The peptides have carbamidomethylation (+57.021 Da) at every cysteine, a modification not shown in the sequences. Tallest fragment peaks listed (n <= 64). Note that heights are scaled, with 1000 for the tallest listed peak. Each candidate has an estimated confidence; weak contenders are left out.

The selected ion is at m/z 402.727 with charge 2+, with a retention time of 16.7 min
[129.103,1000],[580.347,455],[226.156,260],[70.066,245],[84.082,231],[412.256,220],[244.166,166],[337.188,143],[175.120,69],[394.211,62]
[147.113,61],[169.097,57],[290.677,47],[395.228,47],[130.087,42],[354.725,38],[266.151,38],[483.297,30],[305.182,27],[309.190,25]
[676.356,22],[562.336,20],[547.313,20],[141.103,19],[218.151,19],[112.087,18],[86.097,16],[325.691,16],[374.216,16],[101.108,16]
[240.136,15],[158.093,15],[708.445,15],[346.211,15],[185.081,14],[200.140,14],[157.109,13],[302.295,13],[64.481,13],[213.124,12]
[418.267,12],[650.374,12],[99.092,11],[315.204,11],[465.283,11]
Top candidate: KEEISAK 90%
Formula: C34H61N9O13 | Share of listed intensity explained: 43% | Bonds covered: 6 of 6 | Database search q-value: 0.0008 | Source protein: Sorting nexin 1 (SNX1, D8LM83) | Location: 184-190 | Protein's organism: Ectocarpus siliculosus | Precursor neutral mass: 803.439 Da
Matched peaks: 84.082 = imm K-NH3 | 86.097 = imm L/I | 101.108 = a1 | 129.103 = y1-H2O | 130.087 = y1-NH3 | 147.113 = y1 | 200.140 = y2-H2O | 218.151 = y2 | 240.136 = b2-H2O | 305.182 = y3 | 394.211 = p-NH3++ | 418.267 = y4 | 547.313 = y5 | 676.356 = y6

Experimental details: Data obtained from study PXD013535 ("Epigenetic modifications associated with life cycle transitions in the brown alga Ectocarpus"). The analysed material came from Ectocarpus siliculosus. Recorded for this sample: strain: Ec32; material: histones from isolated nuclei; extract: acid-extracted histones, SDS-PAGE gel band, protease digest. Protease for the digest: trypsin. Fragment spectra were generated by HCD and measured on Q Exactive HF-X.